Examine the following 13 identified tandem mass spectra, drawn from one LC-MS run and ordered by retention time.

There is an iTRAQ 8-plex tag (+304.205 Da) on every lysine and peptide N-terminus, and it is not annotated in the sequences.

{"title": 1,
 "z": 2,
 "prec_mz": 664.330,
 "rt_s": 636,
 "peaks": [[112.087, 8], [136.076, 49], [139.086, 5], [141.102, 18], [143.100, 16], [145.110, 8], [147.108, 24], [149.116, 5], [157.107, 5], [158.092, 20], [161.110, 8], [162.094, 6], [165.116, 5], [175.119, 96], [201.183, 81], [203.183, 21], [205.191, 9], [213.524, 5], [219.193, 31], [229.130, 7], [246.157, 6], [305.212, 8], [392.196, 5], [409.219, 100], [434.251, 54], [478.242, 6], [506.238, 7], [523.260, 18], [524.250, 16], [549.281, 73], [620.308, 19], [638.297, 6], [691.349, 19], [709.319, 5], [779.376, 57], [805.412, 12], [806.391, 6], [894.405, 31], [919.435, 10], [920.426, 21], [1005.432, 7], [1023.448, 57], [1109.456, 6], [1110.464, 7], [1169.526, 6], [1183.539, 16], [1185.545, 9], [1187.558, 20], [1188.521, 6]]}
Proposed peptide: EDAANNYAR, 99%
Order not fixed by the main ion series: none
Matched peaks: 112.087 [imm(R-NH3)]; 136.076 [imm(Y)]; 157.107 [y1-H2O]; 158.092 [y1-NH3]; 175.119 [y1]; 229.130 [y2-NH3]; 246.157 [y2]; 305.212 [cleaved tag]; 392.196 [y3-NH3]; 409.219 [y3]; 434.251 [b1]; 506.238 [y4-NH3]; 523.260 [y4]; 549.281 [b2]; 620.308 [b3]; 691.349 [b4]; 779.376 [y7]; 805.412 [b5]; 894.405 [y8]; 919.435 [b6]

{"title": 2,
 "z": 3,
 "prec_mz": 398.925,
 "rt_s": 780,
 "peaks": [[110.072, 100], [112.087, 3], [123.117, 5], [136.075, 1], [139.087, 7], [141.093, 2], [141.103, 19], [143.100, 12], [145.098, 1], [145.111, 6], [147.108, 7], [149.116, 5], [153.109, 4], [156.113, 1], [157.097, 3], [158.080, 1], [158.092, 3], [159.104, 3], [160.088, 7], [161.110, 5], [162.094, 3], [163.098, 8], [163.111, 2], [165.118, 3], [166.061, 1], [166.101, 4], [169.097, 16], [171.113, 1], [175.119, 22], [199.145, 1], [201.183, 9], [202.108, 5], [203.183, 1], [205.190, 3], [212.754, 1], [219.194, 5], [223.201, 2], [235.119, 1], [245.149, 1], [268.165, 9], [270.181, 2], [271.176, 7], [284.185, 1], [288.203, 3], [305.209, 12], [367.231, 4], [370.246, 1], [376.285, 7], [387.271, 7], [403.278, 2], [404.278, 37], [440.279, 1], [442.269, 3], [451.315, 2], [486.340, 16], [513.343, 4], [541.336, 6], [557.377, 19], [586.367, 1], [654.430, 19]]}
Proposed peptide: VHPAVVIR, 99%
Order not fixed by the main ion series: none
Matched peaks: 110.072 [imm(H)]; 112.087 [imm(R-NH3)]; 141.103 [int(PA-CO)]; 158.092 [y1-NH3]; 169.097 [int(PA)]; 171.113 [int(AV)]; 175.119 [y1]; 199.145 [int(VV)]; 235.119 [int(HP)]; 268.165 [int(PAV)]; 270.181 [int(AVV)]; 271.176 [b2++]; 288.203 [y2]; 367.231 [int(PAVV)]; 370.246 [y3-NH3]; 376.285 [a1]; 387.271 [y3]; 404.278 [b1]; 486.340 [y4]; 513.343 [a2]; 541.336 [b2]; 557.377 [y5]; 654.430 [y6]

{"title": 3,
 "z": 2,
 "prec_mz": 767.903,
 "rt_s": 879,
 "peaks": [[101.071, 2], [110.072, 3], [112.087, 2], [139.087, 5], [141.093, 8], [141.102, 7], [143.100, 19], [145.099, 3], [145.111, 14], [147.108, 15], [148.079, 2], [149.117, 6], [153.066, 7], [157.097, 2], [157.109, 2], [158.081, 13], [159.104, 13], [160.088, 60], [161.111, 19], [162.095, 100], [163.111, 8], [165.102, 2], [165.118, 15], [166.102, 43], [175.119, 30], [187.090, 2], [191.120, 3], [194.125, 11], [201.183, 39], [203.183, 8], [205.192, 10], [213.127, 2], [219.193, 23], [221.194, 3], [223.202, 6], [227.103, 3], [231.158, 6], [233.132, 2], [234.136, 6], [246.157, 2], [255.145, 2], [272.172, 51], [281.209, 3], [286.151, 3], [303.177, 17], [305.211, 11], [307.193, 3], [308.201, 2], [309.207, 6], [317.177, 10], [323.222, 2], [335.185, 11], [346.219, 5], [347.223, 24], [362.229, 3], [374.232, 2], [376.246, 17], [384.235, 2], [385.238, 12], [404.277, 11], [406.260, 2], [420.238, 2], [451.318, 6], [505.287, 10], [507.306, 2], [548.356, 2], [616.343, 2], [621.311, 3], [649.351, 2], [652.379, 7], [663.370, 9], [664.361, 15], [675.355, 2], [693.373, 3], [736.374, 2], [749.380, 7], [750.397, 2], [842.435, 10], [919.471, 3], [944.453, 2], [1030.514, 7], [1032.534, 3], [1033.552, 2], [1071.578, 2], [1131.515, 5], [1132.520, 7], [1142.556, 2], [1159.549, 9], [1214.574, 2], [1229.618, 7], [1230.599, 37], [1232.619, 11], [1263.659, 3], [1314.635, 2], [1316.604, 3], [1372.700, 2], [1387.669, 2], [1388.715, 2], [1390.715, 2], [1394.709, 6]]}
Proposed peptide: AESTPEIAEQR, 90%
Order not fixed by the main ion series: S3-T4, P5-E6, A8-E9
Matched peaks: 101.071 [imm(Q)]; 112.087 [imm(R-NH3)]; 157.109 [y1-H2O]; 175.119 [y1]; 286.151 [y2-NH3]; 303.177 [y2]; 305.211 [cleaved tag]; 376.246 [b1]; 505.287 [b2]; 616.343 [y5]; 675.355 [b4-H2O]; 693.373 [b4]; 842.435 [y7]; 919.471 [b6]; 1030.514 [y9]; 1032.534 [b7]; 1159.549 [y10]; 1232.619 [b9]

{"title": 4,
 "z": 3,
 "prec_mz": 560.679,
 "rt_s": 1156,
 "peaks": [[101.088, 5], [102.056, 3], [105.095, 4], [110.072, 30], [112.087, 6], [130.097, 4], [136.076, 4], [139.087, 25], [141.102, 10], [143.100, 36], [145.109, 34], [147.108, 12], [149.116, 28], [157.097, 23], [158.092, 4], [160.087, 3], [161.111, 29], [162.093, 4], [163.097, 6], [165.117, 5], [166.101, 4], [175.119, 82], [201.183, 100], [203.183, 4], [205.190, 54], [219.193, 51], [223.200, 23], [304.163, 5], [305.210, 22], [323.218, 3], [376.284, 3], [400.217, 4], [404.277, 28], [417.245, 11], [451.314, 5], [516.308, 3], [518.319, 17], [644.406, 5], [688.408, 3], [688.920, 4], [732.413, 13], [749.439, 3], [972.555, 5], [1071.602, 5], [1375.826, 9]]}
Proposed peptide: VNVDKVLER, 99%
Order not fixed by the main ion series: V3-D4
Matched peaks: 102.056 [imm(E)]; 112.087 [imm(R-NH3)]; 158.092 [y1-NH3]; 175.119 [y1]; 304.163 [y2]; 305.210 [cleaved tag]; 376.284 [a1]; 400.217 [y3-NH3]; 404.277 [b1]; 417.245 [y3]; 516.308 [y4]; 518.319 [b2]; 732.413 [b4]

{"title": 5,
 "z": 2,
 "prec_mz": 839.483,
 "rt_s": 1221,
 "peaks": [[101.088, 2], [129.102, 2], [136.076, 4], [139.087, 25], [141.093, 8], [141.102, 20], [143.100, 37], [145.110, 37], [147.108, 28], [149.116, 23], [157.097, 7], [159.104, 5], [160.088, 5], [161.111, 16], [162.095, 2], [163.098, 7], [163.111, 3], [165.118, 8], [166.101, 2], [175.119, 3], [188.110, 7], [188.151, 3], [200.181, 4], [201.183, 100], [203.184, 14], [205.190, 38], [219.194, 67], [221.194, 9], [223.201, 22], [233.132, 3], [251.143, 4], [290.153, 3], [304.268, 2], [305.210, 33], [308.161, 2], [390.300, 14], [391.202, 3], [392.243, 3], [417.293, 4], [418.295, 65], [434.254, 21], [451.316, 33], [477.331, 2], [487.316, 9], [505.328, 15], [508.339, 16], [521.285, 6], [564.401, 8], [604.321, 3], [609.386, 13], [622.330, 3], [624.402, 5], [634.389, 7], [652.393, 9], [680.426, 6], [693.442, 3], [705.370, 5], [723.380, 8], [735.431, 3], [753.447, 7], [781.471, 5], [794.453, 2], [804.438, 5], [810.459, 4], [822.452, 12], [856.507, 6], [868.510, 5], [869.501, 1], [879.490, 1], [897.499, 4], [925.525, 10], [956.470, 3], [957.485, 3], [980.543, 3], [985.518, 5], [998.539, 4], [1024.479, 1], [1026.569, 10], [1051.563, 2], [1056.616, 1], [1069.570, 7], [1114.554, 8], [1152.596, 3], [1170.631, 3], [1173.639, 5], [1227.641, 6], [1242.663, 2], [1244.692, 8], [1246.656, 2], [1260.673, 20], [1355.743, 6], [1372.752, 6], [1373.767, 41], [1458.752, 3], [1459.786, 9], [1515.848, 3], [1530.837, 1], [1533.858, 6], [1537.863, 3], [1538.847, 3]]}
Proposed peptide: ISFTGSTATGK, 99%
Order not fixed by the main ion series: none
Matched peaks: 305.210 [cleaved tag]; 390.300 [a1]; 418.295 [b1]; 451.316 [y1]; 477.331 [a2]; 487.316 [b2-H2O]; 505.328 [b2]; 508.339 [y2]; 609.386 [y3]; 622.330 [y10-NH3++]; 624.402 [a3]; 634.389 [b3-H2O]; 652.393 [b3]; 680.426 [y4]; 735.431 [b4-H2O]; 753.447 [b4]; 781.471 [y5]; 810.459 [b5]; 868.510 [y6]; 869.501 [a6]; 879.490 [b6-H2O]; 897.499 [b6]; 925.525 [y7]; 980.543 [b7-H2O]; 998.539 [b7]; 1026.569 [y8]; 1051.563 [b8-H2O]; 1069.570 [b8]; 1170.631 [b9]; 1173.639 [y9]; 1227.641 [b10]; 1242.663 [y10-H2O]; 1260.673 [y10]
Looks chimeric with: ESTTVYELK (2+, m/z 839.48): 521.285 [b2]; 564.401 [y2]; 693.442 [y3]; 723.380 [b4]; 822.452 [b5]; 856.507 [y4]; 985.518 [b6]; 1056.616 [y6]; 1114.554 [b7]

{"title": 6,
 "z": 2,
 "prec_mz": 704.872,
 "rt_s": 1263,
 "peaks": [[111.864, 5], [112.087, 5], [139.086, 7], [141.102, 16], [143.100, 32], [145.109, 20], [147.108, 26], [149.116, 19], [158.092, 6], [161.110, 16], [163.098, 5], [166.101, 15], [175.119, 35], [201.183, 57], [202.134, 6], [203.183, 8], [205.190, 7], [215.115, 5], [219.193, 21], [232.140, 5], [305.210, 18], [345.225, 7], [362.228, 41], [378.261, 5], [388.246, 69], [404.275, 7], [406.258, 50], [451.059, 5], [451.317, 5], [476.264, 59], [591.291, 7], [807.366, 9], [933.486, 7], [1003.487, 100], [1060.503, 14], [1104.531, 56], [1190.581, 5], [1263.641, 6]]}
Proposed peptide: TPVSEDMLGR, 99%
Order not fixed by the main ion series: P2-V3, S4-E5
Matched peaks: 112.087 [imm(R-NH3)]; 158.092 [y1-NH3]; 175.119 [y1]; 215.115 [y2-NH3]; 232.140 [y2]; 305.210 [cleaved tag]; 345.225 [y3]; 378.261 [a1]; 406.258 [b1]; 476.264 [y4]; 591.291 [y5]; 807.366 [y7]; 933.486 [b6]; 1003.487 [y9]

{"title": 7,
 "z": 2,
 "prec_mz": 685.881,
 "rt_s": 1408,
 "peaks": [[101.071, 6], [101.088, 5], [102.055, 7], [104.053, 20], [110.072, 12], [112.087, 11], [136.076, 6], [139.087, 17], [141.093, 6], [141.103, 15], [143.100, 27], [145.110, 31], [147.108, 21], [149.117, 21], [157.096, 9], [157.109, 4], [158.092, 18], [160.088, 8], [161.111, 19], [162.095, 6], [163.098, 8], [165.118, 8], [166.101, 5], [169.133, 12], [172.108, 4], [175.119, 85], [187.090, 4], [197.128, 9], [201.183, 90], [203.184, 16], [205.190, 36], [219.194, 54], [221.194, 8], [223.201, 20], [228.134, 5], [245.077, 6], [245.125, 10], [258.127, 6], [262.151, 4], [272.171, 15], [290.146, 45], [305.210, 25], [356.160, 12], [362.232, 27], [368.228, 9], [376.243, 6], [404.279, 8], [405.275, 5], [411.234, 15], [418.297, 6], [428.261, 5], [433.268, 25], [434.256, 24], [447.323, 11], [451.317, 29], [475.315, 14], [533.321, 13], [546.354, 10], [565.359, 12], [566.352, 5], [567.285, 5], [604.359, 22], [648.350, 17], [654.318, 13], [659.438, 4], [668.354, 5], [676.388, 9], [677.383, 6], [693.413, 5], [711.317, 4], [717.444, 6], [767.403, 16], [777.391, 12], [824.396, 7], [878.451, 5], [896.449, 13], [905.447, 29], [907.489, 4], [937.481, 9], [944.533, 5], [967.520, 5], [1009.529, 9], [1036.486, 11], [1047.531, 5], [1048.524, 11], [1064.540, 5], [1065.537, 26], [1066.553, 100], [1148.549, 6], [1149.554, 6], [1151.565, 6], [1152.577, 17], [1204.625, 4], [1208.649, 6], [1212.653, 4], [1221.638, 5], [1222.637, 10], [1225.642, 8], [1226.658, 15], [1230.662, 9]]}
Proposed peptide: GLEISGTFSR, 99%
Order not fixed by the main ion series: G6-F8
Matched peaks: 102.055 [imm(E)]; 112.087 [imm(R-NH3)]; 157.109 [y1-H2O]; 158.092 [y1-NH3]; 175.119 [y1]; 245.125 [y2-NH3]; 262.151 [y2]; 305.210 [cleaved tag]; 362.232 [b1]; 447.323 [a2]; 475.315 [b2]; 567.285 [y5]; 604.359 [b3]; 654.318 [y6]; 717.444 [b4]; 767.403 [y7]; 896.449 [y8]; 944.533 [b7-H2O]; 1009.529 [y9]
Looks chimeric with: EVDEQMLNVQNK (3+, m/z 685.70): 451.317 [y1]; 533.321 [b2]; 565.359 [y2]; 648.350 [b3]; 693.413 [y3]; 777.391 [b4]; 905.447 [b5]; 1036.486 [b6]

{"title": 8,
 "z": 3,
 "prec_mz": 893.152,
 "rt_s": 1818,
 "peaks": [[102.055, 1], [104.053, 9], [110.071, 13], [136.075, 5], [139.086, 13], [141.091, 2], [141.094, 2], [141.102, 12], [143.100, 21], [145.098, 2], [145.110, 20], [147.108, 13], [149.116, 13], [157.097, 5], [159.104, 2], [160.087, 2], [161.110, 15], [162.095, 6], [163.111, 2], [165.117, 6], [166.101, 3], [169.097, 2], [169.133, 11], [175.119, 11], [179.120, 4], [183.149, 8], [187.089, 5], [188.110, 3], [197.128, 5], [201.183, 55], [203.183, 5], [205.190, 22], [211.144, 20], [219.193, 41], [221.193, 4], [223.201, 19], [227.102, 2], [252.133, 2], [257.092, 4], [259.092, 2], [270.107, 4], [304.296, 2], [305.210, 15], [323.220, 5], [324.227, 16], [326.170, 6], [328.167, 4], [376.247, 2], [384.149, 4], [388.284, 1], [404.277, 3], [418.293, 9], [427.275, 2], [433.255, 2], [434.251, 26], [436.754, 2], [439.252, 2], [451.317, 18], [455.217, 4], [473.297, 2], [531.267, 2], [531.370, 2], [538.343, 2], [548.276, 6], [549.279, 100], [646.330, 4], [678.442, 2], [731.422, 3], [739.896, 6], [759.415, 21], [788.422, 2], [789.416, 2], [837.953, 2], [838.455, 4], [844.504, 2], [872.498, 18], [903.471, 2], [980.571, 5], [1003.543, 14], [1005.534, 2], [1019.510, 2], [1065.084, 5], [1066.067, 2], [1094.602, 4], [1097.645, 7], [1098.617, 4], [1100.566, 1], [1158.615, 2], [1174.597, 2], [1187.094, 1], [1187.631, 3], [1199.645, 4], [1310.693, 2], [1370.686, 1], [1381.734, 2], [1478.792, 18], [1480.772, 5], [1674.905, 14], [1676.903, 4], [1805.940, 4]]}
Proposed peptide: EDPLIMPVPASENPFREK, 99%
Order not fixed by the main ion series: S11-E12, P14-E17
Matched peaks: 102.055 [imm(E)]; 104.053 [imm(M)]; 305.210 [cleaved tag]; 324.227 [int(PLI)]; 326.170 [int(DPL)]; 328.167 [int(MPV)]; 433.255 [y4-H2O++]; 434.251 [b1]; 439.252 [int(DPLI)]; 451.317 [y1]; 531.267 [b2-H2O]; 549.279 [b2]; 646.330 [b3]; 731.422 [a4]; 739.896 [y10++]; 759.415 [b4]; 789.416 [y11++]; 837.953 [y12++]; 844.504 [a5]; 872.498 [b5]; 903.471 [y13++]; 980.571 [y5]; 1003.543 [b6]; 1065.084 [y16++]; 1094.602 [y6]; 1199.645 [b8]; 1310.693 [y8]; 1381.734 [y9]; 1478.792 [y10]; 1674.905 [y12]; 1805.940 [y13]

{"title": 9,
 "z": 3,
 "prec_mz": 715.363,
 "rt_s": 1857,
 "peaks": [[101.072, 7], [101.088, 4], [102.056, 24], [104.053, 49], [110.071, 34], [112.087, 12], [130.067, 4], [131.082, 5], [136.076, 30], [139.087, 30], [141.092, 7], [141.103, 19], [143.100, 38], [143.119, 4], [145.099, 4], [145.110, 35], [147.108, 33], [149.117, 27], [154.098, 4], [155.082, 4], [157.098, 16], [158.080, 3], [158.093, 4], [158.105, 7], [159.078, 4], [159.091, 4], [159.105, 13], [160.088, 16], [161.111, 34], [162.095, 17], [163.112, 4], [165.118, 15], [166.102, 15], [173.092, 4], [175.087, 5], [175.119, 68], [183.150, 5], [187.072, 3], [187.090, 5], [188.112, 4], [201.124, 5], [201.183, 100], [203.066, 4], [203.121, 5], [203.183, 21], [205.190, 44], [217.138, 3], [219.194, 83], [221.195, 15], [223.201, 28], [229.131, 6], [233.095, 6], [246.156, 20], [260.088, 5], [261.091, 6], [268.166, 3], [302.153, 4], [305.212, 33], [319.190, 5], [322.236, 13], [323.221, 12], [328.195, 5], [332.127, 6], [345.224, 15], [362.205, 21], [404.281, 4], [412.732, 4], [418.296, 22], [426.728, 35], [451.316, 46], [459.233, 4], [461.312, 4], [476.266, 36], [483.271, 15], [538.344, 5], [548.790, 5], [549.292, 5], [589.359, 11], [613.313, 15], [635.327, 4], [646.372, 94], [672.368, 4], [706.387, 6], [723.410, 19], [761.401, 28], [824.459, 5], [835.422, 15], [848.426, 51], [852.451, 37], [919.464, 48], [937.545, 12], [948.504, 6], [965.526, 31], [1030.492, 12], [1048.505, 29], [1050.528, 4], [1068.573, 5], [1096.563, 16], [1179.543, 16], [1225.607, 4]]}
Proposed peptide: RFDEIMEASDGIMVAR, 99%
Order not fixed by the main ion series: F2-D3, G11-I12
Matched peaks: 102.056 [imm(E)]; 104.053 [imm(M)]; 112.087 [imm(R-NH3)]; 131.082 [int(AS-CO)]; 158.093 [y1-NH3]; 159.078 [int(AS)]; 175.119 [y1]; 203.066 [int(SD)]; 229.131 [y2-NH3]; 233.095 [int(ME-CO)]; 246.156 [y2]; 260.088 [int(SDG)]; 261.091 [int(ME)]; 302.153 [int(GIM)]; 305.212 [cleaved tag]; 328.195 [y3-NH3]; 332.127 [int(MEA)]; 345.224 [y3]; 362.205 [b3++]; 426.728 [b4++]; 459.233 [y4-NH3]; 461.312 [b1]; 476.266 [y4]; 483.271 [b5++]; 548.790 [b6++]; 549.292 [b6++ isotope]; 613.313 [b7++]; 646.372 [y6]; 706.387 [b3-NH3]; 723.410 [b3]; 761.401 [y7]; 824.459 [a4]; 835.422 [b4-NH3]; 848.426 [y8]; 852.451 [b4]; 919.464 [y9]; 937.545 [a5]; 948.504 [b5-NH3]; 965.526 [b5]; 1030.492 [y10-H2O]; 1048.505 [y10]; 1068.573 [a6]; 1096.563 [b6]; 1179.543 [y11]; 1225.607 [b7]

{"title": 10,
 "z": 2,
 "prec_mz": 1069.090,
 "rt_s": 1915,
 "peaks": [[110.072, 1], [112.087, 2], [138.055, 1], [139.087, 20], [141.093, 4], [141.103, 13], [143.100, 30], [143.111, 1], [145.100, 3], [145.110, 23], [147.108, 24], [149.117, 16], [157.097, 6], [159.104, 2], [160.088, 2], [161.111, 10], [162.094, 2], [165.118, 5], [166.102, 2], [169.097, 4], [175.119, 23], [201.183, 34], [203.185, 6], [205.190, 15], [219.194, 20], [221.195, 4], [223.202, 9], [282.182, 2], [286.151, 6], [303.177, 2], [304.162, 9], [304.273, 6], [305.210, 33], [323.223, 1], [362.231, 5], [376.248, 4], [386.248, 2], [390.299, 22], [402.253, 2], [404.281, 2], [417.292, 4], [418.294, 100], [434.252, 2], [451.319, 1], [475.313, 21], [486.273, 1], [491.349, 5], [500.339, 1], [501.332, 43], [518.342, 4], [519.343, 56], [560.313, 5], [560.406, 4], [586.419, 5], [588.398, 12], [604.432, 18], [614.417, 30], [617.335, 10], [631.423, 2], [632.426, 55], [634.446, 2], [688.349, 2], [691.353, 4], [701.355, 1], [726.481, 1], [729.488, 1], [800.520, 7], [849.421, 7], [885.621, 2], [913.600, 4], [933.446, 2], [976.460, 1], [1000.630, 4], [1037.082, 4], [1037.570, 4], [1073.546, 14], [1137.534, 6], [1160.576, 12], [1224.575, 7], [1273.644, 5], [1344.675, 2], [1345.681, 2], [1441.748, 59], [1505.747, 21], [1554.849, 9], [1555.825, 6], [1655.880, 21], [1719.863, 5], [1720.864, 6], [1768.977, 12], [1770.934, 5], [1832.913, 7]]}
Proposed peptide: ITLPALSPTM(+15.99)TMGTVQR, 95%
Order not fixed by the main ion series: P8-T11, G13-V15
Matched peaks: 112.087 [imm(R-NH3)]; 141.103 [int(PA-CO)]; 169.097 [int(PA)]; 175.119 [y1]; 282.182 [int(LPA)]; 286.151 [y2-NH3]; 303.177 [y2]; 305.210 [cleaved tag]; 390.299 [a1]; 418.294 [b1]; 486.273 [y4-NH3]; 491.349 [a2]; 501.332 [b2-H2O]; 519.343 [b2]; 560.313 [y5]; 604.432 [a3]; 614.417 [b3-H2O]; 632.426 [b3]; 691.353 [y6]; 729.488 [b4]; 800.520 [b5]; 913.600 [b6]; 1000.630 [b7]; 1037.082 [prec-CH4SO++]; 1137.534 [y10]; 1160.576 [y11-CH4SO]; 1224.575 [y11]; 1441.748 [y14-CH4SO]; 1505.747 [y14]; 1655.880 [y16-CH4SO]; 1719.863 [y16]; 1720.864 [y16 isotope]

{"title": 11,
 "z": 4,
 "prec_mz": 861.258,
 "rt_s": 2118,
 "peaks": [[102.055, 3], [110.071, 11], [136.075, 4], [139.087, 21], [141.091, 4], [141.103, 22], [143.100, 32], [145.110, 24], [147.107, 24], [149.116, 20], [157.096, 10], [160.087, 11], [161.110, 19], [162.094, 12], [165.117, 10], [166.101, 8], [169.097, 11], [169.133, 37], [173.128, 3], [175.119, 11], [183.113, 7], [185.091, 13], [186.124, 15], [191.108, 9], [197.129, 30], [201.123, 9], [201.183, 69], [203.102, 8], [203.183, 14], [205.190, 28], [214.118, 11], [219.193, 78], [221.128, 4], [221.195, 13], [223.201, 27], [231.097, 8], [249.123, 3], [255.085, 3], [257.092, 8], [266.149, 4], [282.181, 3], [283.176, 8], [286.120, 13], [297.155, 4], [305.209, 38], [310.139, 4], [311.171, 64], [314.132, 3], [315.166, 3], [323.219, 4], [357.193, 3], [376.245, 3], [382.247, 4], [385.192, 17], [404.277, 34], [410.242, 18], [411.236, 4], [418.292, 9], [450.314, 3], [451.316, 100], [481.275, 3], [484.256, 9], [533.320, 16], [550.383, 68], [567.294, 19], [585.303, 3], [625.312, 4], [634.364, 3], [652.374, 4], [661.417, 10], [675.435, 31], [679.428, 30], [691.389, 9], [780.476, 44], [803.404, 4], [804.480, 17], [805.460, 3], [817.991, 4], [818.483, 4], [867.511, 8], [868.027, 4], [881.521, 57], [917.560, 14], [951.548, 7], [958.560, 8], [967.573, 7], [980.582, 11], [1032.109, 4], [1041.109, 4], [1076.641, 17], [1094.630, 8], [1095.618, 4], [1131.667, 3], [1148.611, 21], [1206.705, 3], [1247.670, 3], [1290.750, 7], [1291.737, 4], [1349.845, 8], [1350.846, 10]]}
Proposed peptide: VETGILKPGMVVTFAPVNVTTEVK, 99%
Order not fixed by the main ion series: P8-M10, P16-V17
Matched peaks: 102.055 [imm(E)]; 286.120 [int(PGM)]; 297.155 [int(NVT-H2O)]; 305.209 [cleaved tag]; 311.171 [int(PVN)]; 315.166 [int(NVT)]; 404.277 [b1]; 451.316 [y1]; 484.256 [int(PGMVV)]; 533.320 [b2]; 550.383 [y2]; 585.303 [int(PGMVVT)]; 634.364 [b3]; 661.417 [y3-H2O]; 675.435 [b7++]; 679.428 [y3]; 691.389 [b4]; 780.476 [y4]; 804.480 [b5]; 805.460 [y12++]; 817.991 [b10++]; 867.511 [b11++]; 881.521 [y5]; 917.560 [b6]; 958.560 [b13-H2O++]; 967.573 [b13++]; 980.582 [y6]; 1032.109 [b14-H2O++]; 1041.109 [b14++]; 1076.641 [b15++]; 1094.630 [y7]; 1290.750 [y9]; 1349.845 [b7]; 1350.846 [b7 isotope]

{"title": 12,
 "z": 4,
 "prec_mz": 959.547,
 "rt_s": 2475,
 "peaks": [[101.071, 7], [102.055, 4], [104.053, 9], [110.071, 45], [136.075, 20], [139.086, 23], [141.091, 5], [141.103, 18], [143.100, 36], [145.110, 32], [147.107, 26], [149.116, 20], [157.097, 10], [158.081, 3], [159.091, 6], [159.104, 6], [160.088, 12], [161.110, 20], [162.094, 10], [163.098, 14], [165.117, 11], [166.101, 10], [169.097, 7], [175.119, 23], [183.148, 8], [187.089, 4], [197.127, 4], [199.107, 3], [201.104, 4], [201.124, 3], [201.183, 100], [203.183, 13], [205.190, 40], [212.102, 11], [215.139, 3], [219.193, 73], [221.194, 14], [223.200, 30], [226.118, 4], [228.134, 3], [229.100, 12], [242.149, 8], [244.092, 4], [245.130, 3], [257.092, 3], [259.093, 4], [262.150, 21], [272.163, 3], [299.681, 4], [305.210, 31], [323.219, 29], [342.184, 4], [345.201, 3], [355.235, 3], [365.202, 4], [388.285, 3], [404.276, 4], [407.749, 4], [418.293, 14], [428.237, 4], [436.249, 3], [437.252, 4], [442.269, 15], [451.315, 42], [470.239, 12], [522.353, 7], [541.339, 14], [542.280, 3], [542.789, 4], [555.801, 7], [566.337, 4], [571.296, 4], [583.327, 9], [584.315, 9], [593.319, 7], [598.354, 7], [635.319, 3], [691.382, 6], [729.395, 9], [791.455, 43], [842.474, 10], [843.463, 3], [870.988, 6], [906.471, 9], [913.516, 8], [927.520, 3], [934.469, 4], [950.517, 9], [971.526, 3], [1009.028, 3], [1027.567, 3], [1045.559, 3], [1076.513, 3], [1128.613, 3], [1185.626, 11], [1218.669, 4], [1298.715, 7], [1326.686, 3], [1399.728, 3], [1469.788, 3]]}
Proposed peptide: HVGMIAGGTGITPMLQLITAVMKDPQDK, 90%
Order not fixed by the main ion series: P13-L15, Q16-L17, I18-V21, M22-K23, P25-Q26
Matched peaks: 101.071 [imm(Q)]; 104.053 [imm(M)]; 110.071 [imm(H)]; 242.149 [int(IAG)]; 299.681 [b3++]; 305.210 [cleaved tag]; 342.184 [int(PML)]; 365.202 [b4++]; 442.269 [b1]; 451.315 [y1]; 470.239 [int(PMLQ)]; 541.339 [b2]; 555.801 [b9-H2O++]; 566.337 [y2]; 583.327 [int(PMLQL)]; 584.315 [b10-H2O++]; 593.319 [b10++]; 598.354 [b3]; 691.382 [b12-H2O++]; 729.395 [b4]; 791.455 [y4]; 842.474 [b5]; 870.988 [b15++]; 906.471 [y5]; 913.516 [b6]; 927.520 [y11++]; 1027.567 [b8]; 1128.613 [b9]; 1185.626 [b10]; 1218.669 [y16++]; 1298.715 [b11]; 1469.788 [y7]

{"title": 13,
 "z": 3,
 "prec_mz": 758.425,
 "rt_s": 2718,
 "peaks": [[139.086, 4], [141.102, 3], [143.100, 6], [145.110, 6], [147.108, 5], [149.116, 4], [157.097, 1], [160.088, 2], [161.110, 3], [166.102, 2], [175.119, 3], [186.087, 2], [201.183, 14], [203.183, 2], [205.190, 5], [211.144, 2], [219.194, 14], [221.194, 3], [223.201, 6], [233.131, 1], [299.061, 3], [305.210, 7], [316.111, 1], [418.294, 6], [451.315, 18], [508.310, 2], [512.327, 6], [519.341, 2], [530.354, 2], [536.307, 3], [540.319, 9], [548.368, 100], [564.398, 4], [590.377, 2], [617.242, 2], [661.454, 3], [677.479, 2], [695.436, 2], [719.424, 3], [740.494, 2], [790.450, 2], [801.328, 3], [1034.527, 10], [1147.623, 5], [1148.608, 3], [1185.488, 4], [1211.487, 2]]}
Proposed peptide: ITAEAEDLVANFFPK, 99%
Order not fixed by the main ion series: E6-D7, L8-F12
Matched peaks: 186.087 [int(AN)]; 305.210 [cleaved tag]; 316.111 [int(AED)]; 418.294 [b1]; 451.315 [y1]; 519.341 [b2]; 530.354 [y2-H2O]; 548.368 [y2]; 590.377 [b3]; 695.436 [y3]; 719.424 [b4]; 790.450 [b5]; 1034.527 [b7]

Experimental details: Taxonomy: Acanthochromis polyacanthus. Sample conditions: material: whole brain; time: juvenile, 5 weeks old; extract: protein, tryptic peptides, SCX fractionated; mixed channels: control and elevated CO2 (short-term, long-term, inter-generational) for sensitive and tolerant parental phenotypes. The enzyme used for digestion was trypsin. Acquisition was done on Q Exactive HF.